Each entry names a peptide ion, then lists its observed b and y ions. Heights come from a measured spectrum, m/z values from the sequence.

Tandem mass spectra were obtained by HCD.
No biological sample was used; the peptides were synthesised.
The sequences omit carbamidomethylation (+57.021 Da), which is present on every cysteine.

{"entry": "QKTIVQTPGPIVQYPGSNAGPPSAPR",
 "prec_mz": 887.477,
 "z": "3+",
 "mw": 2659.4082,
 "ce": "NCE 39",
 "mzs": [172.108, 175.119, 257.161, 272.172, 312.677, 343.209, 358.208, 430.241, 471.293, 477.274, 525.801, 527.294, 554.281, 570.361, 582.343, 624.346, 635.812, 681.368, 698.420, 752.405, 799.467, 866.448, 953.480, 1010.501, 1107.554, 1270.617, 1398.676, 1497.745],
 "intensities": [21, 86, 47, 171, 55, 84, 75, 52, 29, 16, 28, 132, 90, 43, 27, 336, 13, 435, 37, 172, 70, 120, 108, 223, 999, 161, 76, 38],
 "assignment": ["y3++", "y1", "b2", "y2", "y6++", "y3", "b3", "y4", "b4", "b9++", "b10++", "y5", "y12++", "b5", "b11++", "y6", "y13++", "y7", "b6", "y8", "b7", "y9", "y10", "y11", "y12", "y13", "y14", "y15"]}

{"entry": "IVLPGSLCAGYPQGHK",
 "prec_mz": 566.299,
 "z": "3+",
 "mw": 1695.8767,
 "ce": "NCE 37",
 "mzs": [147.113, 213.160, 284.172, 326.244, 341.193, 509.232, 566.305, 686.327, 729.368, 742.869, 786.389, 857.426, 1017.457, 1130.541, 1274.595],
 "intensities": [65, 727, 100, 52, 137, 43, 999, 249, 77, 66, 186, 174, 237, 46, 66],
 "assignment": ["y1", "b2", "y2", "b3", "y3", "y9++", "y5", "y13++", "y6", "y14++", "y7", "y8", "y9", "y10", "y12"]}

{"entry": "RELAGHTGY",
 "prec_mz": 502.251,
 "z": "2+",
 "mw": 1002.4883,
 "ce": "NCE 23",
 "mzs": [182.081, 239.103, 286.151, 332.680, 340.150, 383.204, 399.235, 411.714, 470.272, 477.209, 527.294, 534.231, 605.268, 664.353, 718.352, 765.400],
 "intensities": [74, 50, 14, 227, 290, 999, 30, 654, 45, 43, 72, 45, 28, 502, 15, 32],
 "assignment": ["y1", "y2", "b2", "b6++", "y3", "b7++", "b3", "b8++", "b4", "y4", "b5", "y5", "y6", "b6", "y7", "b7"]}